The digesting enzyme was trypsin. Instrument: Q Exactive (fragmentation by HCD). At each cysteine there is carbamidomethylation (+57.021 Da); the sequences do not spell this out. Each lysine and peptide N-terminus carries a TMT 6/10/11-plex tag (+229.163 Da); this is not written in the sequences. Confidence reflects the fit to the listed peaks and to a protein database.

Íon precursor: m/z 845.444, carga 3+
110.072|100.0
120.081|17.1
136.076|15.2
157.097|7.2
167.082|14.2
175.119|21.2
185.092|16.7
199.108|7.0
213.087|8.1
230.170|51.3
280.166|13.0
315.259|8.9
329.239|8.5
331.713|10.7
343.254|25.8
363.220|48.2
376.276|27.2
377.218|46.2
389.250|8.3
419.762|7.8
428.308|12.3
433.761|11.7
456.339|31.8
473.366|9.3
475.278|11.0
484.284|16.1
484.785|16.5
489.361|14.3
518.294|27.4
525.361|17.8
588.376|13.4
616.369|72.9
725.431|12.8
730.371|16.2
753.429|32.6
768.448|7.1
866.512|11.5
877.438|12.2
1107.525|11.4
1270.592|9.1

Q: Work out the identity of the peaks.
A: 175.119 [y1], 389.250 [y3], 518.294 [y4], 730.371 [y6], 877.438 [y7], 1107.525 [y9], 1270.592 [y10], 343.254 [b1], 456.339 [b2], 616.369 [b3], 753.429 [b4], 377.218 [b4(2+)], 866.512 [b5], 433.761 [b5(2+)], 484.284 [b6(2+)], 475.278 [b6-H2O(2+)], 315.259 [a1], 588.376 [a3], 725.431 [a4], 157.097 [internal PS-CO], 167.082 [internal PS-H2O], 185.092 [internal PS], 199.108 [internal TP], 213.087 [internal PD], 110.072 [immonium H], 120.081 [immonium F], 136.076 [immonium Y], 230.170 [tag ion], 484.785 [b6(2+) 13C]

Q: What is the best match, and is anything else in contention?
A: LLCHLTPSIYTEFPDETLR
Estimated confidence: secure, 99%

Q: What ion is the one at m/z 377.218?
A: What appears at m/z 377.218 is b4(2+), namely the first 4 residues (LLCH), charge 2+.

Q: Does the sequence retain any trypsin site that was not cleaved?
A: It has none.

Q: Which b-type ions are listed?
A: b1, b2, b3, b4, b5 and b6.